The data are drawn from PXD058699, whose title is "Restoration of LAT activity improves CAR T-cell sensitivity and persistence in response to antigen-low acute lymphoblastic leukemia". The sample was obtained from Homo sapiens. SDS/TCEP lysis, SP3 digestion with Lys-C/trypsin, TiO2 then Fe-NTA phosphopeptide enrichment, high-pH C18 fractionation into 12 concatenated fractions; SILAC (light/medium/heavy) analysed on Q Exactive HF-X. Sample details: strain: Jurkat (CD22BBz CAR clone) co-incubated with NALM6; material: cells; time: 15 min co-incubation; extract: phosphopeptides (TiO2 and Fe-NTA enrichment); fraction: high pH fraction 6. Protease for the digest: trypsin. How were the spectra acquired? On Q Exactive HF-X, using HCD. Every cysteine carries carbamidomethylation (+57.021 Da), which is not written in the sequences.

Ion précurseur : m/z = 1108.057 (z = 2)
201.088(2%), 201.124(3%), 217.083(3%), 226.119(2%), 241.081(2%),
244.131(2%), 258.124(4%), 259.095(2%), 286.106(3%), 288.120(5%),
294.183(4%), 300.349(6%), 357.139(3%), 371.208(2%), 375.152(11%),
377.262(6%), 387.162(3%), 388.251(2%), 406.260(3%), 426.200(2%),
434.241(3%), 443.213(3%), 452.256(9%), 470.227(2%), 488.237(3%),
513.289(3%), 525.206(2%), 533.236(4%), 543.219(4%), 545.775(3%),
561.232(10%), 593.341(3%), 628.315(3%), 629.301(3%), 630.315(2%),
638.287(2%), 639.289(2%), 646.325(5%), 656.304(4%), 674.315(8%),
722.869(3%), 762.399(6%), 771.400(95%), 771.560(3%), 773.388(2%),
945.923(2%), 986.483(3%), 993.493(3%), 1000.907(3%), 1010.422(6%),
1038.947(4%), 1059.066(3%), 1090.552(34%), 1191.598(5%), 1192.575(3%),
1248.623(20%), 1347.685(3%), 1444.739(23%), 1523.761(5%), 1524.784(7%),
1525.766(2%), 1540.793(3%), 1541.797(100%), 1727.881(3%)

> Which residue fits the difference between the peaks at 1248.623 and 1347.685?
The two peaks differ by 99.062; this matches valine (V), residue mass 99.068.

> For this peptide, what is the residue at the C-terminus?
Arginine, i.e. R.

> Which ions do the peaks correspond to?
[(201.088, "internal-EA"), (201.124, "b2"), (217.083, "internal-SE"), (258.124, "internal-AW"), (288.120, "internal-SEA"), (294.183, "internal-PPV"), (375.152, "internal-SSEA"), (377.262, "y3"), (470.227, "b5-H2O"), (488.237, "b5"), (545.775, "y10++"), (593.341, "y5"), (646.325, "a6"), (656.304, "b6-H2O"), (674.315, "b6"), (722.869, "y14++"), (762.399, "y15-H2O++"), (771.400, "y15++"), (993.493, "y9"), (1090.552, "y10"), (1191.598, "y11"), (1248.623, "y12"), (1347.685, "y13"), (1444.739, "y14"), (1524.784, "y15-NH3"), (1541.797, "y15"), (1727.881, "y16")]

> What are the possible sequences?
ISSEAWPPVGTPPSSESEPVR(+6.02) (0.99)

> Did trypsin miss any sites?
Zero missed sites.

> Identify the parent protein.
Hematopoietic lineage cell-specific protein (HCLS1, P14317), residues 298 to 318.

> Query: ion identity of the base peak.
m/z: 1541.797 | Ion: y15 | Description: the last 15 residues (PPVGTPPSSESEPVR), charge 1+

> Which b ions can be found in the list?
b2, b5 and b6.